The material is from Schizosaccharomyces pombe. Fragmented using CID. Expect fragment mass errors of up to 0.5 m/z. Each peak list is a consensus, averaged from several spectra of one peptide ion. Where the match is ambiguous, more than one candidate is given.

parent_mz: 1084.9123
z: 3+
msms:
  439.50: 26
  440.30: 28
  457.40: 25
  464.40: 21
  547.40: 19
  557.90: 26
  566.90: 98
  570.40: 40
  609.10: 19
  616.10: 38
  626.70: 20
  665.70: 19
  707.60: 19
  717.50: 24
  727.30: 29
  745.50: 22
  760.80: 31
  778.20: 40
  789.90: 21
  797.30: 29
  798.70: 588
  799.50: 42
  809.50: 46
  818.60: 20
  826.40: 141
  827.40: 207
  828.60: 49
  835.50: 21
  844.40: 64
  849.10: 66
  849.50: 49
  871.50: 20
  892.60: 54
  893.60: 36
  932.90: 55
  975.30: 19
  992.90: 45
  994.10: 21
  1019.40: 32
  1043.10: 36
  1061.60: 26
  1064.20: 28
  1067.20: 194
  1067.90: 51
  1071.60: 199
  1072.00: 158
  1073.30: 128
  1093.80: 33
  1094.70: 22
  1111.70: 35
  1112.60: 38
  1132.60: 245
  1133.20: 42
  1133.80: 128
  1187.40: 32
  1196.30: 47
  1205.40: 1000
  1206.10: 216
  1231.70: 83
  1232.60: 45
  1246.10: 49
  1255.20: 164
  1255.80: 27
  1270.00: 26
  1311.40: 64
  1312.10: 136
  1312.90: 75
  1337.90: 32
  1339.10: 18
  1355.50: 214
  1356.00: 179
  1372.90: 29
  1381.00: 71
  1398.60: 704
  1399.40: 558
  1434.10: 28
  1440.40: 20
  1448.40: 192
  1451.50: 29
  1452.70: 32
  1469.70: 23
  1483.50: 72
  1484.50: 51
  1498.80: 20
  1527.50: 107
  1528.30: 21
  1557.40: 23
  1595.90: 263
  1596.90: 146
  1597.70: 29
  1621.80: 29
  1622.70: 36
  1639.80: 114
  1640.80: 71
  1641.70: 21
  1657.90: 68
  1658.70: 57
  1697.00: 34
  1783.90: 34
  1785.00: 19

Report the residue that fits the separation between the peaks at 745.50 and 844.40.
The distance between the peaks is 98.90, which fits the residue mass of valine (V), 99.07.

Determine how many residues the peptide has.
Peptide length = 33 residues.

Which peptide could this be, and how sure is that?
QASAVSSNVPAVSASISTPPAVVPTVQHPQPTK - 0.99

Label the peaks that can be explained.
- b5-NH3+, 440.30
- b5+, 457.40
- y10++, 566.90
- y5+, 570.40
- b8-H2O+, 727.30
- b8+, 745.50
- y15++, 798.70
- b9-H2O+, 826.40
- b9-NH3+, 827.40
- b9-NH3+ 13C, 828.60
- y7+, 835.50
- b9+, 844.40
- y16++, 849.10
- y17++, 892.60
- y21++, 1071.60
- b12+, 1111.70
- y10+, 1132.60
- y24++, 1205.40
- y11+, 1231.70
- y11+ 13C, 1232.60
- y26++, 1312.10
- y27++, 1355.50
- y28++, 1398.60
- y29++, 1448.40
- b16+, 1469.70
- y14+, 1498.80
- y31++, 1527.50
- y15+, 1595.90
- y15+ 13C, 1596.90
- b18-H2O+, 1639.80
- b18-H2O+ 13C, 1640.80
- b18+, 1657.90
- y16+, 1697.00
- y17+, 1783.90
- y17+ 13C, 1785.00

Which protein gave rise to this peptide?
Actin cytoskeleton-regulatory complex protein pan1 (pan1, Q10172), residues 1284 to 1316.

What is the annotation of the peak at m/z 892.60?
The identity of the m/z 892.60 peak is y17++: the last 17 residues (STPPAVVPTVQHPQPTK), charge 2+.